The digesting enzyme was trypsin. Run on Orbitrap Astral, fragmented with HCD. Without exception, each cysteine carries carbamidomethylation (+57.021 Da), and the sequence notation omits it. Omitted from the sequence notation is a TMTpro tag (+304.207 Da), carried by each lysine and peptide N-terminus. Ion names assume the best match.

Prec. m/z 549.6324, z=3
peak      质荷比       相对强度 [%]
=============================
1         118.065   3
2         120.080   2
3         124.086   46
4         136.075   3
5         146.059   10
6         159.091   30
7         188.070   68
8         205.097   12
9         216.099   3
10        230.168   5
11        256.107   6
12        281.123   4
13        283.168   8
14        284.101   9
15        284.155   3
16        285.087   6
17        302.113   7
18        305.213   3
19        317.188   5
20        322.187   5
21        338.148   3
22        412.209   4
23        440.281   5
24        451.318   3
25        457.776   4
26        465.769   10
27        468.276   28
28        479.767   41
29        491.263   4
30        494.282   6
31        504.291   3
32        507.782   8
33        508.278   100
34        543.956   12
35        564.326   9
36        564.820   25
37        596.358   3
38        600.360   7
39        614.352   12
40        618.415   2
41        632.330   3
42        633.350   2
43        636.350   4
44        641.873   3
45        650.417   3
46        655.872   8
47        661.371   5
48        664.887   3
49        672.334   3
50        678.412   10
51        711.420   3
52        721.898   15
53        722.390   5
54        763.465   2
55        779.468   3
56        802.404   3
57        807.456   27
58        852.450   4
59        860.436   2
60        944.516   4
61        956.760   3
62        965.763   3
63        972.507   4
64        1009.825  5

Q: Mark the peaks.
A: 205.097 y1 +W, 468.276 b1 +Y, 678.412 b3 +PI, 807.456 b4 +E, 944.516 b5 +H, 614.352 b8²⁺ +GII, 721.898 b10²⁺ +TN, 302.113 y2-NH3, 412.209 y7-NH3²⁺, 655.872 b9-H2O²⁺, 440.281 a1, 650.417 a3, 543.956 precursor-NH3³⁺, 136.075 imm. Y, 159.091 imm. W, 305.213 tag ion

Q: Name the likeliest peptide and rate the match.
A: YPIEHGIITNW
Match confidence: near certain

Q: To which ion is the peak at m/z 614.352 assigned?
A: That peak, m/z 614.352, is b8²⁺: the first 8 residues (YPIEHGII), charge 2+.

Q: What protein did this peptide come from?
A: Actin, alpha skeletal muscle (ACTA1, P68133), residues 71 to 81; the same sequence is also encoded elsewhere (other genes: 3).